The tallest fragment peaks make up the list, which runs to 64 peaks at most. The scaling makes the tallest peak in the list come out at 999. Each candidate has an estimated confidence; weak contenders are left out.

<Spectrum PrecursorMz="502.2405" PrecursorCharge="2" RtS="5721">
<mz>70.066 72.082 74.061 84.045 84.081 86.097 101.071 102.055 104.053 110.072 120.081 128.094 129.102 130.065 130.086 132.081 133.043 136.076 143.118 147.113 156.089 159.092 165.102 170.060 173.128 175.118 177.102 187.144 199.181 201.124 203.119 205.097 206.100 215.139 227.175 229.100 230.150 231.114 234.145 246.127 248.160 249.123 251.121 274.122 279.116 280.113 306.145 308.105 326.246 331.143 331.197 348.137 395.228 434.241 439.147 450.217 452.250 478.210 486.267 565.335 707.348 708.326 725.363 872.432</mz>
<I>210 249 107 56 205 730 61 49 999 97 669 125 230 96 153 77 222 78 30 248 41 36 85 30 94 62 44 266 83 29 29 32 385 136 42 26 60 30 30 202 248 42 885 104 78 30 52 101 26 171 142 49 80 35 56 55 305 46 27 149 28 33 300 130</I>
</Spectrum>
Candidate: MFC[Carbamidomethyl]IGFTK (near certain, 99%)
Modified residues: carbamidomethylation on C3 | Calculated monoisotopic mass: 1002.4667 Da | Precursor mass error: -0.2 ppm | Bond coverage: 7 of 7 | Neutral mass: 1002.466 Da
Peaks accounted for: 74.061 -> immonium T, 84.081 -> immonium K-NH3, 86.097 -> immonium L/I, 104.053 -> immonium M, 120.081 -> immonium F, 129.102 -> y1-H2O+, 130.086 -> y1-NH3+, 133.043 -> immonium C(cam), 147.113 -> y1+, 177.102 -> int. GF-CO, 205.097 -> int. GF, 230.150 -> y2-H2O+, 231.114 -> int. FT-H2O, 246.127 -> int. C[Carbamidomethyl]I-CO, 248.160 -> y2+, 249.123 -> int. FT, 251.121 -> a2+, 274.122 -> int. C[Carbamidomethyl]I, 279.116 -> b2+, 280.113 -> int. FC[Carbamidomethyl]-CO, 306.145 -> int. GFT, 308.105 -> int. FC[Carbamidomethyl], 331.143 -> int. C[Carbamidomethyl]IG, 395.228 -> y3+, 434.241 -> y4-H2O+, 439.147 -> b3+, 452.250 -> y4+, 478.210 -> int. FC[Carbamidomethyl]IG, 565.335 -> y5+, 707.348 -> y6-H2O+, 725.363 -> y6+, 872.432 -> y7+

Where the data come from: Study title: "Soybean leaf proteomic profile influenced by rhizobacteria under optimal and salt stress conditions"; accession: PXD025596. The analysed material came from Glycine max. Protease for the digest: trypsin. The peptides were measured on Q Exactive HF.